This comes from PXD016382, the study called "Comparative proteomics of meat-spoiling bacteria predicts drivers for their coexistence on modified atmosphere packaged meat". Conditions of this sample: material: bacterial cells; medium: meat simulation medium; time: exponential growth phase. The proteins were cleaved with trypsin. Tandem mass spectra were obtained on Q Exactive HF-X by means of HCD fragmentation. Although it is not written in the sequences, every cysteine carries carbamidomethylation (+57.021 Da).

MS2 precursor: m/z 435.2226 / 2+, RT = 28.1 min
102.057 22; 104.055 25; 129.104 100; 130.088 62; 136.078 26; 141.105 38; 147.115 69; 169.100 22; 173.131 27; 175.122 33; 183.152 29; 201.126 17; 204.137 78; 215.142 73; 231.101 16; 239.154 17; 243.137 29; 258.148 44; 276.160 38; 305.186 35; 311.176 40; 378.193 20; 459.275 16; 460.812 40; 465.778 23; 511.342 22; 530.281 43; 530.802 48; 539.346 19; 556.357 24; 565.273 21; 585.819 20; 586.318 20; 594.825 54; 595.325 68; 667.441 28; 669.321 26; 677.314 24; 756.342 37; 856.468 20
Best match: LSYTEEK - 98%
PTMs: none
Calculated monoisotopic mass: 868.4178 Da
Error: +14.7 ppm
Share of listed intensity explained: 30%
Backbone bonds with an ion: 3 of 6
Protein: ABC transporter ATP-binding protein (CNY62_02695, A0A1D2L7Y9)
Taxon: Brochothrix thermosphacta
Precursor neutral mass: 868.431 Da
Fragment annotation: {"y1": 147.115, "y2": 276.160, "y5": 669.321, "b2": 201.126, "y1-H2O": 129.104, "y1-NH3": 130.088, "y2-H2O": 258.148, "a2": 173.131, "imm. E": 102.057, "imm. Y": 136.078}